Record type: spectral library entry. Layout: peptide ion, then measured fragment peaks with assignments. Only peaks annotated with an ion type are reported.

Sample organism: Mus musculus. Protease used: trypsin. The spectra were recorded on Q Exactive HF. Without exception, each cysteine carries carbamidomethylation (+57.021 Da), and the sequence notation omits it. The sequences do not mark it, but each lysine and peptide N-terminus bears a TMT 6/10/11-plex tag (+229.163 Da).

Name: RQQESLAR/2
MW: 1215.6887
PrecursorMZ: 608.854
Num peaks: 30
112.087 18 R-NH3 immonium
157.109 7 y1-H2O
158.093 24 y1-NH3
175.119 97 y1
229.130 14 y2-NH3
230.171 32 intact tag
246.156 8 y2
386.219 13 b4++
386.272 11 b1
429.736 20 b5++
446.273 23 y4
486.278 8 b6++
497.305 9 b2-NH3
514.331 5 b2
521.799 8 b7++
599.845 10 parent-H2O++
600.340 100 parent-NH3++
625.363 11 b3-NH3
703.375 8 y6
743.442 8 a4
754.406 16 b4-NH3
771.437 10 b4
814.414 6 y7-NH3
831.433 20 y7
841.439 25 b5-NH3
858.472 9 b5
943.555 17 a6
954.521 8 b6-NH3
971.552 11 b6
1025.558 7 b7-NH3
Confidence in the match: 0.99

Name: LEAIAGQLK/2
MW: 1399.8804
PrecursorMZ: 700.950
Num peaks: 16
230.171 100 intact tag
315.260 12 a1
343.255 17 b1
376.276 31 y1
444.303 9 a2
472.298 17 b2
489.361 8 y2
515.341 3 a3
543.335 18 b3
628.425 3 a4
656.419 10 b4
674.442 7 y4
727.455 6 b5
745.479 7 y5
784.475 4 b6
912.539 6 b7
Confidence in the match: 0.99